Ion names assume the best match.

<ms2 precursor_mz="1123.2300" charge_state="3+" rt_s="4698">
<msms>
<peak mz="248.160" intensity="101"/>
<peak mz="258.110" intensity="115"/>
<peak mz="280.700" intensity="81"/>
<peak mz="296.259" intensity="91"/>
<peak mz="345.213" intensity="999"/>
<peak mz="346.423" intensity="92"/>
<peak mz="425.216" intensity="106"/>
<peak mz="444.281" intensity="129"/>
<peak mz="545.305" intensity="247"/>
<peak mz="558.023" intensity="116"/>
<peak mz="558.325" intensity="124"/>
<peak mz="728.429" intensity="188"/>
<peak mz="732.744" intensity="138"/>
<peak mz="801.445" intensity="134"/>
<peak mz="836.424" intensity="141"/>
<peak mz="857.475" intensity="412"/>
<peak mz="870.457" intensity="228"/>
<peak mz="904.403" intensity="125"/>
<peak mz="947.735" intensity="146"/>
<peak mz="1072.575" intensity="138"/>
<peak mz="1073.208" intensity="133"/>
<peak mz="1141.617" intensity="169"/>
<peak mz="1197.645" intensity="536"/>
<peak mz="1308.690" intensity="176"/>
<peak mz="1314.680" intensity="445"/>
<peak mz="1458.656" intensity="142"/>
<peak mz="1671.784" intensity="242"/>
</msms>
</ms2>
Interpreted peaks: y2 at 248.160, y3 at 345.213, y4 at 444.281, y5 at 558.325, y7 at 728.429, y8 at 857.475, y12 at 1197.645, b5 at 545.305, b8 at 870.457, b10 at 1072.575, b12 at 1314.680, y13-NH3 at 1308.690, internal QE at 258.110
Best hit: SLTSRPVETTLENNEGGQEQGPSVEGLNVPTK - 0.90
Modified residues: none; Chemical formula: C140H231N41O55; Monoisotopic mass: 3366.6539 Da; Precursor error: +4.2 ppm; Explained intensity: 67%; Backbone bonds with an ion: 11 of 31; Protein match: ADP-ribosylation factor GTPase-activating protein 3 (ARFGAP3, Q9NP61); Species: Homo sapiens; Neutral mass: 3366.668 Da; Order not shown by the fragments: S1-R5, P6-E8, L11-E12, N13-Q20, G21-V24, G26-L27, T31-K32

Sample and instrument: This sample is of Homo sapiens origin. The study builds a deep protein sequence database for metastatic melanoma lymph node metastases in search of biomarkers. This dataset holds four patient metastases analysed with an offline strong cation exchange (SCX) step before LC-MS/MS, with each salt-step fraction injected in technical replicate. A sister dataset analysed ten metastases without fractionation. The sample: material: lymph node metastasis tissue; clinical group: metastatic melanoma; extract: tryptic peptides, SCX fractionated; method: nano-LC C18, Q Exactive top10 DDA; fraction: SCX fraction 60 mM KCl. Fragment ions were generated by HCD.